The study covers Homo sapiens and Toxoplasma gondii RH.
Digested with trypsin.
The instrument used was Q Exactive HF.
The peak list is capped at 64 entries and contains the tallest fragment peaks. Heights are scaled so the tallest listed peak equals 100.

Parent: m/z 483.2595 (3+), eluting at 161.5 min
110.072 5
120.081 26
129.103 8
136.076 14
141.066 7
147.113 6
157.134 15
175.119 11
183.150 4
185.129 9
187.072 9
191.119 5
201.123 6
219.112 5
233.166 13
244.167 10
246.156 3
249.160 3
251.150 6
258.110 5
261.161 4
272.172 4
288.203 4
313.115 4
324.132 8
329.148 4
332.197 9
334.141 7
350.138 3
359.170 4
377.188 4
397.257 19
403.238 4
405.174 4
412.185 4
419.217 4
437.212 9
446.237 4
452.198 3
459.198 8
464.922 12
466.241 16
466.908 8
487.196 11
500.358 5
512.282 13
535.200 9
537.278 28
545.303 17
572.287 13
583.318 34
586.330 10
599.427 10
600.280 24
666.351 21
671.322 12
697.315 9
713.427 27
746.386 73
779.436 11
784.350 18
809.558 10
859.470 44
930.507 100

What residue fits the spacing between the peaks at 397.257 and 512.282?
The distance between the peaks is 115.025, which fits the residue mass of asparagine (N) with deamidation, 115.027.

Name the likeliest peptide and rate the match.
- ADAFIALYAN(deam)HLK (very strong, 99%)

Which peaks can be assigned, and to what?
110.072 immonium H
120.081 immonium F
129.103 y1-H2O
136.076 immonium Y
147.113 y1
157.134 int(IA-CO)
185.129 int(IA)
187.072 b2
191.119 int(AF-CO)
219.112 int(AF)
233.166 int(FI-CO)
251.150 int(HL)
258.110 b3
261.161 int(FI)
324.132 int(AN(deam)H)
332.197 int(AFI)
334.141 int(DAF)
350.138 int(YAN(deam))
397.257 y3
403.238 int(AFIA)
405.174 b4
487.196 int(YAN(deam)H)
512.282 y4
583.318 y5
746.386 y6
859.470 y7
930.507 y8

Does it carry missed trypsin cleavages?
None present.

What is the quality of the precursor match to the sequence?
The theoretical value, m/z 483.2575, yields a relative error of +4.1 ppm.